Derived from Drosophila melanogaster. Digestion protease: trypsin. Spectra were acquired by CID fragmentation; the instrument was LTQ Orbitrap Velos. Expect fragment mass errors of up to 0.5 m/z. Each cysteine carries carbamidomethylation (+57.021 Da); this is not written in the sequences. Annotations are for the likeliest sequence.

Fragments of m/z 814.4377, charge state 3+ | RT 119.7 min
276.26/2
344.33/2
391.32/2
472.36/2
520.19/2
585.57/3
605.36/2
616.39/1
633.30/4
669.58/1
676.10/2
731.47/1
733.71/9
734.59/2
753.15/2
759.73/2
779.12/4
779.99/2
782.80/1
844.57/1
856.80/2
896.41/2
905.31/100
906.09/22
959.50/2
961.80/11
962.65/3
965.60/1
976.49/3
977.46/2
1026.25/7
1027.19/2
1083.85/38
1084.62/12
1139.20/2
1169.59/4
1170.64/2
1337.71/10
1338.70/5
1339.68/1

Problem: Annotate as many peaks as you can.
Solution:
mz,ion
1169.59,y11
585.57,y11^2
1337.71,y13 +PA
733.71,y14^2 +K
856.80,y16^2 +FV
905.31,y17^2 +P
961.80,y18^2 +I
1026.25,y19^2 +E
520.19,b4
633.30,b5 +I
976.49,b8 +PFV
1083.85,y20^2 or b20^2
977.46,b8 13C
1170.64,y11 13C
1338.70,y13 13C

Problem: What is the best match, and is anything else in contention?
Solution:
1. FQDEIPFVKPAPIDLELAAAEK	99%

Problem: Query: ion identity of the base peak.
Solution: m/z 905.31 is due to y17^2, that is, the last 17 residues (PFVKPAPIDLELAAAEK), charge 2+.

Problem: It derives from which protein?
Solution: serine--tRNA ligase (SerRS, Q9VQL1), residues 465 to 486.

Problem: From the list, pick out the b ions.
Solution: b4, b5 and b8.

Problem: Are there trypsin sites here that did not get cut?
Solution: The peptide contains none.